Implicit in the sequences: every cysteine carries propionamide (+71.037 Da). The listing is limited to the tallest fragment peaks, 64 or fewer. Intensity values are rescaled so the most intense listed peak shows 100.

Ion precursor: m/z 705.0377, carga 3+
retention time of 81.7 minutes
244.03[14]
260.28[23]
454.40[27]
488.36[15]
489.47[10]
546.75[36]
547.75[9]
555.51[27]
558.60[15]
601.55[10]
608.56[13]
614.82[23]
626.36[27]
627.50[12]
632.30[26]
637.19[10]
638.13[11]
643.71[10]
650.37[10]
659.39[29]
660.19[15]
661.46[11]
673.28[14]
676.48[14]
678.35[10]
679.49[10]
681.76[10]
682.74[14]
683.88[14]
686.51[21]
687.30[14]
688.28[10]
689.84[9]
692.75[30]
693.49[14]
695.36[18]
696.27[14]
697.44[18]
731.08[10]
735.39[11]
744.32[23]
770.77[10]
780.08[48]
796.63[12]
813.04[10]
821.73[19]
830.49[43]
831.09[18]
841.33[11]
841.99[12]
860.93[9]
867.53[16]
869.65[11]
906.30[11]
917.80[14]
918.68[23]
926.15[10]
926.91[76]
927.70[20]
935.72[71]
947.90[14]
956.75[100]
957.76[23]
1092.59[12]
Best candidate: RGTDECAIESIAVAATPIPK 0.90
Mods: only the fixed ones
Monoisotopic mass: 2112.0885 Da
Precursor error: +1.3 ppm
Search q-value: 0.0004
Stretches of unproven order: R1-I11, P17-I18, P19-K20
What each peak is: [(244.03, "y_2"), (454.40, "y_4"), (555.51, "y_5"), (626.36, "y_6"), (697.44, "y_7"), (796.63, "y_8"), (867.53, "y_9"), (659.39, "b_12(2+)"), (744.32, "b_14(2+)"), (780.08, "b_15(2+)"), (830.49, "b_16(2+)"), (935.72, "b_18(2+)"), (614.82, "b_11-18(2+)"), (735.39, "b_14-18(2+)"), (627.50, "y_6 isotope")]

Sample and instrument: In terms of species, the sample is from Homo sapiens. enzyme=trypsin. Peptides were fragmented with CID and the spectra were recorded on LTQ Orbitrap Velos. Fragment masses are of low resolution, good to about 0.5 m/z.